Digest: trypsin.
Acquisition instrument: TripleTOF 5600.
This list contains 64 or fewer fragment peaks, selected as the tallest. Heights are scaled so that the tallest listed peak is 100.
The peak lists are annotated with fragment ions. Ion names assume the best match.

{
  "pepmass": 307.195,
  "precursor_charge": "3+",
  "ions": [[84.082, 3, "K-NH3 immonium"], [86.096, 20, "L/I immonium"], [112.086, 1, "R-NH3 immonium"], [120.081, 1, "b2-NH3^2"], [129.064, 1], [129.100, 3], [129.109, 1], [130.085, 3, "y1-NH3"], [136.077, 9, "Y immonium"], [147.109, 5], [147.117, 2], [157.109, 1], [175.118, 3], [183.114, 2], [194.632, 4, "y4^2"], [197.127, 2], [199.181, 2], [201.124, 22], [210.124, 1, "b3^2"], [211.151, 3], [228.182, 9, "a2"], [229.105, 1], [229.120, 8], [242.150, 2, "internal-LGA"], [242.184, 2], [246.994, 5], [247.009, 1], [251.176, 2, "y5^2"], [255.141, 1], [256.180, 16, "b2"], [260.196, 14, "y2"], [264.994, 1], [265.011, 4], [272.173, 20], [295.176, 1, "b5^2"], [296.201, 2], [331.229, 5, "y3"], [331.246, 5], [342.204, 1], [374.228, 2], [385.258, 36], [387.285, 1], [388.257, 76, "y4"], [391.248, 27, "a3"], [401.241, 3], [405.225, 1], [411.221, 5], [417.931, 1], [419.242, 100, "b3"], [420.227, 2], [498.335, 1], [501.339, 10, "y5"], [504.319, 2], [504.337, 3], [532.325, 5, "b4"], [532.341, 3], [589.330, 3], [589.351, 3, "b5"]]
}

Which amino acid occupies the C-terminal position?
Lysine [K].

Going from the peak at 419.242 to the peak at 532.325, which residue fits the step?
The peaks are 113.083 apart, matching leucine or isoleucine (L/I) with residue mass 113.084.

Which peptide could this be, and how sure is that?
RVYLGALK, probability 99%

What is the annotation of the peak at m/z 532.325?
m/z 532.325 corresponds to b4, i.e. the first 4 residues (RVYL), charge 1+.

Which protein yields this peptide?
Pre-mRNA-processing-splicing factor 8 (PRPF8, Q6P2Q9), residues 86 to 93.

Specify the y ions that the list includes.
y2, y3, y4 and y5.